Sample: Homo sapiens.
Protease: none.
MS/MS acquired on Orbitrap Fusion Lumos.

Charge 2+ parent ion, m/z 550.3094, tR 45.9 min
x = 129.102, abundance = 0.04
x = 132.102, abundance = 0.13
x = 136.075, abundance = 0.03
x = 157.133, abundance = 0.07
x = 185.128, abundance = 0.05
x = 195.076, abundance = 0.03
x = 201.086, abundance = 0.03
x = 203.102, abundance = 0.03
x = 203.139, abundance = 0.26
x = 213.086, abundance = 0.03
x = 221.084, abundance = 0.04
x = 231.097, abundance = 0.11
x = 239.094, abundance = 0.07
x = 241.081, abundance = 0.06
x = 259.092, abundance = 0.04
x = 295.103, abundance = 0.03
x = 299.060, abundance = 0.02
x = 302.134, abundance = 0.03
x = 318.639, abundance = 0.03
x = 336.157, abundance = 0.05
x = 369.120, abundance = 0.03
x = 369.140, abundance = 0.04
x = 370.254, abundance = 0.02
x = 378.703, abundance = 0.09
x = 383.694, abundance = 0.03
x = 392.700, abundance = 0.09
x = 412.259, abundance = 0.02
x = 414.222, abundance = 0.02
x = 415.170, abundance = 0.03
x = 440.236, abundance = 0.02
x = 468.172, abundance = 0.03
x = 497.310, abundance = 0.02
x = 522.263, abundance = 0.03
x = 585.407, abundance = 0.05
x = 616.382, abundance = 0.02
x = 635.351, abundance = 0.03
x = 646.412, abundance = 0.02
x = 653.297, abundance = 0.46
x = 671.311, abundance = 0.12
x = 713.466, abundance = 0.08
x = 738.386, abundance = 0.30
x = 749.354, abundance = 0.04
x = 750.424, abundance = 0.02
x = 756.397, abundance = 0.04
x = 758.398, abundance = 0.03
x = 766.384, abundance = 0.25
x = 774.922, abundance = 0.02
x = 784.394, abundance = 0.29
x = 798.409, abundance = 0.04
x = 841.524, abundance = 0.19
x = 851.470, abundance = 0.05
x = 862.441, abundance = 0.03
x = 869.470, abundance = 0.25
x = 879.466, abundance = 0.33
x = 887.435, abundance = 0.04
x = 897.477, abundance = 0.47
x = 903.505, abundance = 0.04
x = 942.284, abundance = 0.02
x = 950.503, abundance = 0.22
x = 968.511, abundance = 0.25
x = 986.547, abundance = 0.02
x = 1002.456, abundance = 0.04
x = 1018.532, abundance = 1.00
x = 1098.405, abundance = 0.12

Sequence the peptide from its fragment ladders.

The uncharged mass of the precursor at m/z 550.3094 (2+) is 1098.604 Da.

From a start of water plus a proton (19.018), the y ions read from the C-terminal end:
y1 132.102: +113.084 = L/I
y2 203.139: +71.037 = A
y 585.407: +382.268 = an unassigned stretch
y 713.466: +128.059 = Q
y 841.524: +128.058 = Q
The gap from the last y ion to the whole peptide (MH+) is 258.09, which corresponds to a gap consistent with E + E

The b ions, taken from the N-terminus, build up from a proton (1.007):
b2 259.092: +258.085 = a gap consistent with E + E
b 671.311: +412.219 = an unassigned stretch
b 784.394: +113.083 = L/I
b 897.477: +113.083 = L/I
b 968.511: +71.034 = A
Between the last b ion and the whole peptide (MH+ - H2O): 113.09 = L/I

Across the two ladders, b 671.311 to the complement of y 585.407: 156.10 = R

That gives [258.085 Da]QQRLLAL; these steps do not settle the rest. L is written for L/I.

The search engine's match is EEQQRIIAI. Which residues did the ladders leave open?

EE weighs 258.085, for the gap of 258.085.
The peptide's calculated mass is 1098.603 Da.

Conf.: confident, 99%
Assigned peaks: 132.102 y1 | 203.139 y2 | 585.407 y5 | 713.466 y6 | 841.524 y7 | 259.092 b2 | 671.311 b5 | 336.157 b5^2 | 784.394 b6 | 392.700 b6^2 | 897.477 b7 | 968.511 b8 | 185.128 y2-18 | 241.081 b2-18 | 369.140 b3-18 | 653.297 b5-18 | 766.384 b6-18 | 383.694 b6-18^2 | 879.466 b7-18 | 440.236 b7-18^2 | 950.503 b8-18 | 231.097 a2 | 756.397 a6